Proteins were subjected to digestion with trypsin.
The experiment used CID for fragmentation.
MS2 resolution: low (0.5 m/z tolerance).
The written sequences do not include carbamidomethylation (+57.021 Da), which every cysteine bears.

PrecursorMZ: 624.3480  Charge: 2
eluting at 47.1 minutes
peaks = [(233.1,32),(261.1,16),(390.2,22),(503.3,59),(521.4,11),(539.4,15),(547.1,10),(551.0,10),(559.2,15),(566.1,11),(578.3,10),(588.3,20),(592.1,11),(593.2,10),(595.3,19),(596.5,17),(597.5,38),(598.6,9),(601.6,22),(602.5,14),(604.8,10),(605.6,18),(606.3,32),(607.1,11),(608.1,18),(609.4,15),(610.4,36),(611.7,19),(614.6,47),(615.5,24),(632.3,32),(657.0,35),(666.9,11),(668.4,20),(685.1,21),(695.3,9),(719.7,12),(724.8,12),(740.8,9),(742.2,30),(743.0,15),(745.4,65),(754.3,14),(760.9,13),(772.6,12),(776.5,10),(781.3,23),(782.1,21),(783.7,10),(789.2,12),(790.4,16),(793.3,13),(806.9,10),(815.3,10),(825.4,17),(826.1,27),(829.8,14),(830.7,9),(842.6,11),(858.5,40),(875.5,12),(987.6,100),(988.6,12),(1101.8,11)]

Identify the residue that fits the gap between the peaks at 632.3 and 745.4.
That is a gap of 113.1, so it matches leucine or isoleucine (L/I) (residue mass 113.1).

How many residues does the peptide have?
10 residues long.

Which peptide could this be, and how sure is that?
FIELIENEIK, almost certain

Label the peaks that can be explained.
* 632.3 = y(5)+
* 745.4 = y(6)+
* 858.5 = y(7)+
* 987.6 = y(8)+
* 551.0 = y(9)++
* 261.1 = b(2)+
* 390.2 = b(3)+
* 233.1 = a(2)+
* 503.3 = y(4)+ or b(4)+
* 988.6 = y(8)+ M+1

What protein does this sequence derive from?
Sporulation inhibitor sda (sda, Q7WY62), residues 31 to 40.